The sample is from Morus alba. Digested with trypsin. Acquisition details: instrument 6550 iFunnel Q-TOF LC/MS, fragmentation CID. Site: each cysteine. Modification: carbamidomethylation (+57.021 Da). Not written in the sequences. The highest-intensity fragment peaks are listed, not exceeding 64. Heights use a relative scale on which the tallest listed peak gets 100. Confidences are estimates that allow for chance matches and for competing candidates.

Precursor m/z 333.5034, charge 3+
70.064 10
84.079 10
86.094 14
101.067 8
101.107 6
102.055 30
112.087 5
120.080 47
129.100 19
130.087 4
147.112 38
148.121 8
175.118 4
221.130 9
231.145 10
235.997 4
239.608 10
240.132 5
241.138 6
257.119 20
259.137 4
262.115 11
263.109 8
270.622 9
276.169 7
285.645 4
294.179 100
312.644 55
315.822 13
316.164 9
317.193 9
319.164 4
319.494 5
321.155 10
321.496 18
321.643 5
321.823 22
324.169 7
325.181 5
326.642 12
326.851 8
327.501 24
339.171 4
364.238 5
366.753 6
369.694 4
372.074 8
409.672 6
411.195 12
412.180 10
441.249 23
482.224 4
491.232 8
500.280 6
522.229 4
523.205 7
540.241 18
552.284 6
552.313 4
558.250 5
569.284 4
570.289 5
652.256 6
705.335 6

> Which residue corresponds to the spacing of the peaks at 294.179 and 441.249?
Gap: 147.070 | Match: phenylalanine (F) | Residue mass: 147.068

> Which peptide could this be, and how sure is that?
EKGNEFFK (secure, 98%)

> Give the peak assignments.
84.08 (K-NH3 immonium); 101.11 (K immonium); 102.06 (a1); 120.08 (F immonium); 129.10 (y1-H2O); 130.09 (y1-NH3); 147.11 (y1); 221.13 (y3 2+); 240.13 (b2-H2O); 270.62 (b5-H2O 2+); 276.17 (y2-H2O); 285.65 (y4 2+); 294.18 (y2); 327.50 (precursor-H2O 3+); 411.20 (b4-H2O); 412.18 (b4-NH3); 441.25 (y3); 540.24 (b5-H2O); 552.28 (y4-H2O); 558.25 (b5); 570.29 (y4)

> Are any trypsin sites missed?
The peptide has 1, after K2.